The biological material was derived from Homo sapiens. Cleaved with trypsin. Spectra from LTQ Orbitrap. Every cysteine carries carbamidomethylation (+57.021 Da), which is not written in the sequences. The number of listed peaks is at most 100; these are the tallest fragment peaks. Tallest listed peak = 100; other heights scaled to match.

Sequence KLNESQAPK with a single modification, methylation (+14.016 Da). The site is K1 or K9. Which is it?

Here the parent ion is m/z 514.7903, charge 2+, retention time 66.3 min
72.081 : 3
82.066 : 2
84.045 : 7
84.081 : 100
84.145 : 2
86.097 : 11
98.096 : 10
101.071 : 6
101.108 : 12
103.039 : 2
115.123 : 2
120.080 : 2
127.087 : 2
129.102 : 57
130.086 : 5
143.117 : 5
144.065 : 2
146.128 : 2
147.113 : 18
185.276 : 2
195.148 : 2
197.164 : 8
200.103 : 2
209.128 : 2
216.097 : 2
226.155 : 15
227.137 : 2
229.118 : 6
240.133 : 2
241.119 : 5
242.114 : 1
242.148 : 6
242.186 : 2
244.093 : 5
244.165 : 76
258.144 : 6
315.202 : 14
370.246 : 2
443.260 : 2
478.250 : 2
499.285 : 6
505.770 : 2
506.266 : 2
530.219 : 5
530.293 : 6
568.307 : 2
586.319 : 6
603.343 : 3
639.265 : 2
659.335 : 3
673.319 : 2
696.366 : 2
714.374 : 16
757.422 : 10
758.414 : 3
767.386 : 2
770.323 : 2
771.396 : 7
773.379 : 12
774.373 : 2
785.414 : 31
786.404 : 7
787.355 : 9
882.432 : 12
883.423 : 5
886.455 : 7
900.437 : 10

Modified at K1: K(+14.02)LNESQAPK. For y1 at 147.113, y2 at 244.165 and b7 at 785.414, K1 gives a match and placement on K9 gives none.

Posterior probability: 90%
Marked peaks: 84.05 E-H2O immonium, 84.08 K-NH3 immonium, 86.10 L/I immonium, 101.07 Q immonium, 101.11 K immonium, 115.12 a1, 129.10 y1-H2O, 130.09 y1-NH3, 147.11 y1, 226.16 y2-H2O, 227.14 y2-NH3, 244.17 y2, 315.20 y3, 370.25 b3, 443.26 y4, 499.29 b4, 530.29 y5, 568.31 b5-H2O, 586.32 b5, 659.34 y6, 696.37 b6-H2O, 714.37 b6, 757.42 a7, 773.38 y7, 785.41 b7, 886.46 y8